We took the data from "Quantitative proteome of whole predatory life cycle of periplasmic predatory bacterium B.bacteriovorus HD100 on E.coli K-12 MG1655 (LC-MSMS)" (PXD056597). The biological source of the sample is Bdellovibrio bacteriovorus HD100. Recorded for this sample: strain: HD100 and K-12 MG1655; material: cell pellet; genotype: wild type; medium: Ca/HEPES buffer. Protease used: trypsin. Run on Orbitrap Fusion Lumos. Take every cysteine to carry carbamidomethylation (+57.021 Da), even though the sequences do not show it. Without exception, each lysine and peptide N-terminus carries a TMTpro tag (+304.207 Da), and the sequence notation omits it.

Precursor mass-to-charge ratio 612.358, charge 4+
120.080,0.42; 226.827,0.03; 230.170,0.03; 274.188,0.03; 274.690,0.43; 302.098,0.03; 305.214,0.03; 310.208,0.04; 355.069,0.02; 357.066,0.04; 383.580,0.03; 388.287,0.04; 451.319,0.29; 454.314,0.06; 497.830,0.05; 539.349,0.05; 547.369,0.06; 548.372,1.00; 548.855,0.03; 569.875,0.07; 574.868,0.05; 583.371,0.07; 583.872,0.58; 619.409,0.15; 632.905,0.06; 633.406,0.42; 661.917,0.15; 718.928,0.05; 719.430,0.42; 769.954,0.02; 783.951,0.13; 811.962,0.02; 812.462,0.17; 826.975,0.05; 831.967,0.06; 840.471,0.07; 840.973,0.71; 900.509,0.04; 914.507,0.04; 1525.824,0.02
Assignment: KGLSTAVGDEGGFAPK [almost certain, 99%]
Modifications: only the fixed ones
Calculated monoisotopic mass: 2445.4049 Da
Source protein: Enolase (eno, Q6MPQ2)
Organism: Bdellovibrio bacteriovorus
Observed mass: 2445.403 Da
Assigned peaks:
451.319	y1
548.372	y2
274.690	y2^2+
619.409	y3
310.208	y3^2+
454.314	b3^2+
497.830	b4^2+
583.872	b6^2+
633.406	b7^2+
661.917	b8^2+
719.430	b9^2+
783.951	b10^2+
812.462	b11^2+
840.973	b12^2+
914.507	b13^2+
539.349	b5-H2O^2+
574.868	b6-H2O^2+
831.967	b12-H2O^2+
302.098	internal-GDE
120.080	immonium F
305.214	intact tag